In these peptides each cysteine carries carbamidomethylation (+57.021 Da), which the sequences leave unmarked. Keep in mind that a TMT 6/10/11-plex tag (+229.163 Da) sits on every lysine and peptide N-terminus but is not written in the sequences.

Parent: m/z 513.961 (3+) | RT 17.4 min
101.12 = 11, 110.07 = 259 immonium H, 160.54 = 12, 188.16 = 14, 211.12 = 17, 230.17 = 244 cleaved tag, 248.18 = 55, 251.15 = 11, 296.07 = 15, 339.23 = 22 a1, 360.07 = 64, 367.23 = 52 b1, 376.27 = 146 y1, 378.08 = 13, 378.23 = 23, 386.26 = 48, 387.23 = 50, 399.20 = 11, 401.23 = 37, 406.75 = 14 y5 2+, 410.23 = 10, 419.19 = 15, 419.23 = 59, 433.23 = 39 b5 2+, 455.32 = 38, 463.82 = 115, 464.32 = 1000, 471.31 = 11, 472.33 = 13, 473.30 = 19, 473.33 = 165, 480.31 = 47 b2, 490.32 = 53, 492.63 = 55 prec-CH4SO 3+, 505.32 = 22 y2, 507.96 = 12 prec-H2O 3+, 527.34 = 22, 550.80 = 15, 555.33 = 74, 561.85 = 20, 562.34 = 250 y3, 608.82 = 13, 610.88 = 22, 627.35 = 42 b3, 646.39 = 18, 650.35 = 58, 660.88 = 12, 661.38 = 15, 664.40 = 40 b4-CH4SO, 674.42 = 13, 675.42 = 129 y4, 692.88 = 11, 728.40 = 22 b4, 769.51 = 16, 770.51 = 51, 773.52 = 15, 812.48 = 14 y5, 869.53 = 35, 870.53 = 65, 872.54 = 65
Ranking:
* HLM[Oxidation]THLGEK (99%)
Theoretical neutral mass: 1538.8645 Da
Explained intensity: 37%
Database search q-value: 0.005
Order not shown by the fragments: none

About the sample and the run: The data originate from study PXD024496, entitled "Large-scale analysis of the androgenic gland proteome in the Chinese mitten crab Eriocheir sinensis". Source species: Eriocheir sinensis. The sample: material: androgenic gland. Proteolysis: trypsin. Mass spectrometer: Q Exactive HF. Fragmentation method: HCD.